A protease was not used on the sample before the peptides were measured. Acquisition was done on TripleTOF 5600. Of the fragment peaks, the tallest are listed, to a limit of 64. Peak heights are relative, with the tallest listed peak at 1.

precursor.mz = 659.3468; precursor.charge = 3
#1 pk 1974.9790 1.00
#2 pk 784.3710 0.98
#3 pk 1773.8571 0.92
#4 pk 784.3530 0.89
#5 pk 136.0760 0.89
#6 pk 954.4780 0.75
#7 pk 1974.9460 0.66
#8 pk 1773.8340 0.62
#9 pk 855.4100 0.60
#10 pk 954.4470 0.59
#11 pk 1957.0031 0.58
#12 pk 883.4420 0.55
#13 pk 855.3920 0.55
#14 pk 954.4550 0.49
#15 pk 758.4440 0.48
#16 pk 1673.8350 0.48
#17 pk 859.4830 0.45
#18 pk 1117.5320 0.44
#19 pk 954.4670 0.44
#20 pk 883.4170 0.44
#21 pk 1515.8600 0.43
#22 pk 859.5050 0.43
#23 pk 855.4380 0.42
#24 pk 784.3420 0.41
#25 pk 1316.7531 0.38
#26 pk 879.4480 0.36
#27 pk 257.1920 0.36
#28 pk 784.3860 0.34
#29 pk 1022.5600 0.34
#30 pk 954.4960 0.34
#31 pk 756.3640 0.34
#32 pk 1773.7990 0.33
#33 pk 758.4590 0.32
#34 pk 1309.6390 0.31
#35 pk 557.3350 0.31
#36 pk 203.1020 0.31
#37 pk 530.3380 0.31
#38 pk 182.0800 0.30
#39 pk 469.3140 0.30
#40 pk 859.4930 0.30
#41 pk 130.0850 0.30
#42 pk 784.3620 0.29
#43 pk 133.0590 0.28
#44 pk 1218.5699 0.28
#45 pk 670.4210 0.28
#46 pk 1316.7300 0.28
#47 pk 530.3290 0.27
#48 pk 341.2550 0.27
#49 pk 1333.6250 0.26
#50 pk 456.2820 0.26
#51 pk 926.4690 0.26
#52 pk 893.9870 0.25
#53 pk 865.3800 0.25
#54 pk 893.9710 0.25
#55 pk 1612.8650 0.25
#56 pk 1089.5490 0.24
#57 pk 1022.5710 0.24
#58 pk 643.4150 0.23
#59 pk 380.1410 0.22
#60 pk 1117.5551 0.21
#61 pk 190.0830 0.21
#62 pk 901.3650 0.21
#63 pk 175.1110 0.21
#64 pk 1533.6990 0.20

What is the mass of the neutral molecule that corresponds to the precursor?
Neutral mass = 3 × (m/z − 1.00728) = 1975.019 Da.

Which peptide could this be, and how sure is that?
  GPERSQEVAYTDIKVIGN, 99%

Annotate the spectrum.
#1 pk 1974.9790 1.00 unassigned
#2 pk 784.3710 0.98 unassigned
#3 pk 1773.8571 0.92 unassigned
#4 pk 784.3530 0.89 unassigned
#5 pk 136.0760 0.89 immonium Y
#6 pk 954.4780 0.75 unassigned
#7 pk 1974.9460 0.66 unassigned
#8 pk 1773.8340 0.62 unassigned
#9 pk 855.4100 0.60 unassigned
#10 pk 954.4470 0.59 unassigned
#11 pk 1957.0031 0.58 unassigned
#12 pk 883.4420 0.55 unassigned
#13 pk 855.3920 0.55 unassigned
#14 pk 954.4550 0.49 unassigned
#15 pk 758.4440 0.48 y7
#16 pk 1673.8350 0.48 b15
#17 pk 859.4830 0.45 unassigned
#18 pk 1117.5320 0.44 b10
#19 pk 954.4670 0.44 b9
#20 pk 883.4170 0.44 b8
#21 pk 1515.8600 0.43 unassigned
#22 pk 859.5050 0.43 unassigned
#23 pk 855.4380 0.42 a8
#24 pk 784.3420 0.41 unassigned
#25 pk 1316.7531 0.38 unassigned
#26 pk 879.4480 0.36 unassigned
#27 pk 257.1920 0.36 unassigned
#28 pk 784.3860 0.34 unassigned
#29 pk 1022.5600 0.34 y9
#30 pk 954.4960 0.34 unassigned
#31 pk 756.3640 0.34 a7
#32 pk 1773.7990 0.33 unassigned
#33 pk 758.4590 0.32 unassigned
#34 pk 1309.6390 0.31 unassigned
#35 pk 557.3350 0.31 unassigned
#36 pk 203.1020 0.31 unassigned
#37 pk 530.3380 0.31 unassigned
#38 pk 182.0800 0.30 unassigned
#39 pk 469.3140 0.30 unassigned
#40 pk 859.4930 0.30 y8
#41 pk 130.0850 0.30 unassigned
#42 pk 784.3620 0.29 b7
#43 pk 133.0590 0.28 y1
#44 pk 1218.5699 0.28 b11
#45 pk 670.4210 0.28 unassigned
#46 pk 1316.7300 0.28 unassigned
#47 pk 530.3290 0.27 y5
#48 pk 341.2550 0.27 int. IKV
#49 pk 1333.6250 0.26 b12
#50 pk 456.2820 0.26 int. DIKV
#51 pk 926.4690 0.26 a9
#52 pk 893.9870 0.25 unassigned
#53 pk 865.3800 0.25 unassigned
#54 pk 893.9710 0.25 b16 2+
#55 pk 1612.8650 0.25 unassigned
#56 pk 1089.5490 0.24 a10
#57 pk 1022.5710 0.24 unassigned
#58 pk 643.4150 0.23 y6
#59 pk 380.1410 0.22 int. YTD
#60 pk 1117.5551 0.21 unassigned
#61 pk 190.0830 0.21 y2
#62 pk 901.3650 0.21 unassigned
#63 pk 175.1110 0.21 unassigned
#64 pk 1533.6990 0.20 unassigned

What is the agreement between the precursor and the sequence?
The error is +8.8 ppm relative to the theoretical m/z of 659.3410.

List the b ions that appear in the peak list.
b7, b8, b9, b10, b11, b12, b15 and b16.

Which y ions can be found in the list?
y1, y2, y5, y6, y7, y8 and y9.

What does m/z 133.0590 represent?
Ion: y1. m/z: 133.0590. Corresponds to the last residue (N), charge 1+.